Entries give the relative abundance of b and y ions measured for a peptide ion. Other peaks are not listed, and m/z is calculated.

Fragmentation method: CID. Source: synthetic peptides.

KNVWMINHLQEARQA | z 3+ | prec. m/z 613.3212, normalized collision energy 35
(218.114; 5) "y(2)"
(223.130; 3) "y(4)^2+"
(243.145; 15) "b(2)"
(330.170; 4) "b(5)^2+"
(342.214; 30) "b(3)"
(374.215; 25) "y(3)"
(408.222; 14) "y(7)^2+"
(443.734; 7) "b(7)^2+"
(445.252; 101) "y(4)"
(476.752; 36) "y(8)^2+"
(512.263; 181) "b(8)^2+"
(528.293; 29) "b(4)"
(533.773; 71) "y(9)^2+"
(568.805; 220) "b(9)^2+"
(574.294; 153) "y(5)"
(590.315; 70) "y(10)^2+"
(632.835; 46) "b(10)^2+"
(655.835; 75) "y(11)^2+"
(659.333; 20) "b(5)"
(697.356; 54) "b(11)^2+"
(702.353; 296) "y(6)"
(732.874; 10) "b(12)^2+"
(748.875; 357) "y(12)^2+"
(772.417; 38) "b(6)"
(798.409; 264) "y(13)^2+"
(810.925; 65) "b(13)^2+"
(815.437; 131) "y(7)"
(855.431; 999) "y(14)^2+"
(874.954; 22) "b(14)^2+"
(886.460; 47) "b(7)"
(952.496; 23) "y(8)"
(1023.519; 34) "b(8)"
(1066.539; 33) "y(9)"
(1136.603; 7) "b(9)"
(1179.623; 12) "y(10)"
(1310.663; 7) "y(11)"
(1393.704; 1) "b(11)"
(1496.743; 2) "y(12)"

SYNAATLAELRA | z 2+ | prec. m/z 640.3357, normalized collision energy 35
(246.156; 46) "y(2)"
(251.103; 21) "b(2)"
(359.240; 64) "y(3)"
(365.146; 22) "b(3)"
(387.229; 1) "y(7)^2+"
(436.183; 56) "b(4)"
(458.267; 2) "y(9)^2+"
(488.283; 142) "y(4)"
(507.220; 67) "b(5)"
(515.288; 16) "y(10)^2+"
(559.320; 223) "y(5)"
(595.812; 999) "b(11)^2+"
(608.267; 44) "b(6)"
(672.404; 106) "y(6)"
(721.352; 54) "b(7)"
(773.452; 200) "y(7)"
(792.389; 59) "b(8)"
(844.489; 130) "y(8)"
(915.526; 48) "y(9)"
(921.431; 38) "b(9)"
(1029.569; 67) "y(10)"
(1034.515; 50) "b(10)"

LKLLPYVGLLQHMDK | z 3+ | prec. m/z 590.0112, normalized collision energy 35
(178.139; 1) "b(3)^2+"
(197.094; 15) "y(3)^2+"
(242.186; 57) "b(2)"
(262.140; 18) "y(2)"
(283.207; 5) "b(5)^2+"
(329.652; 6) "y(5)^2+"
(355.270; 35) "b(3)"
(386.195; 16) "y(6)^2+"
(393.180; 12) "y(3)"
(414.273; 12) "b(7)^2+"
(442.737; 20) "y(7)^2+"
(442.784; 20) "b(8)^2+"
(468.354; 53) "b(4)"
(471.247; 31) "y(8)^2+"
(499.326; 37) "b(9)^2+"
(520.781; 33) "y(9)^2+"
(530.239; 43) "y(4)"
(555.868; 11) "b(10)^2+"
(565.407; 20) "b(5)"
(602.313; 15) "y(10)^2+"
(619.897; 16) "b(11)^2+"
(650.840; 263) "y(11)^2+"
(658.298; 44) "y(5)"
(688.427; 24) "b(12)^2+"
(707.382; 194) "y(12)^2+"
(728.471; 26) "b(6)"
(753.947; 48) "b(13)^2+"
(763.924; 999) "y(13)^2+"
(771.382; 130) "y(6)"
(811.460; 77) "b(14)^2+"
(827.539; 15) "b(7)"
(827.971; 68) "y(14)^2+"
(884.466; 36) "y(7)"
(884.560; 36) "b(8)"
(941.487; 59) "y(8)"
(997.644; 23) "b(9)"
(1040.556; 14) "y(9)"
(1110.729; 1) "b(10)"
(1203.619; 1) "y(10)"
(1300.672; 7) "y(11)"

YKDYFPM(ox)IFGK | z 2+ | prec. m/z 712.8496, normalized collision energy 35
(204.134; 9) "y(2)"
(292.166; 243) "b(2)"
(306.165; 1) "y(5)^2+"
(351.203; 113) "y(3)"
(354.691; 3) "y(6)^2+"
(359.166; 4) "b(5)^2+"
(407.193; 226) "b(3)"
(464.287; 54) "y(4)"
(481.210; 4) "b(7)^2+"
(509.757; 10) "y(8)^2+"
(570.256; 166) "b(4)"
(611.286; 25) "b(9)^2+"
(611.322; 25) "y(5)"
(631.318; 215) "y(10)^2+"
(639.797; 12) "b(10)^2+"
(708.375; 18) "y(6)"
(717.324; 29) "b(5)"
(814.377; 17) "b(6)"
(855.443; 462) "y(7)"
(961.412; 22) "b(7)"
(1018.507; 390) "y(8)"
(1074.496; 94) "b(8)"
(1133.534; 999) "y(9)"
(1221.565; 99) "b(9)"
(1261.629; 2) "y(10)"
(1278.586; 23) "b(10)"